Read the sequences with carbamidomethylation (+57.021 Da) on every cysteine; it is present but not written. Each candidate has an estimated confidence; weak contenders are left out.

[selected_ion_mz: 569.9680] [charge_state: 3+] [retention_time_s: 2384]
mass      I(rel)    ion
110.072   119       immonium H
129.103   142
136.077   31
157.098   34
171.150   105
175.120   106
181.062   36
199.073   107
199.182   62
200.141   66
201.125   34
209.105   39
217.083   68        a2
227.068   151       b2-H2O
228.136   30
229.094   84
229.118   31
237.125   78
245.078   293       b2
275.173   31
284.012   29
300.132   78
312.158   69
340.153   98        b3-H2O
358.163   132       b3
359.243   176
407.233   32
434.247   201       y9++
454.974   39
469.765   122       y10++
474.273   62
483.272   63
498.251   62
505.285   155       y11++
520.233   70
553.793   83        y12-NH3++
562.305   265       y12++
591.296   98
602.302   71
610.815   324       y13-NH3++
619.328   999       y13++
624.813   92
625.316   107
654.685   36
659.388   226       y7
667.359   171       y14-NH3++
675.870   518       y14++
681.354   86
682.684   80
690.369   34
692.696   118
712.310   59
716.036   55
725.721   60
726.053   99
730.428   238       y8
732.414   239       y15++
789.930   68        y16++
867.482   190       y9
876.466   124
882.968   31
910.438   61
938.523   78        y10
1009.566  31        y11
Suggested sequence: EDLLNNAAHAGKALLTG (90%)
Modifications: none; Theoretical neutral mass: 1706.8951 Da; Organism: Homo sapiens; Neutral mass: 1706.882 Da; Stretches of unproven order: G11-G17

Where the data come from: The sample was prepared from Homo sapiens. Fragmentation method: HCD.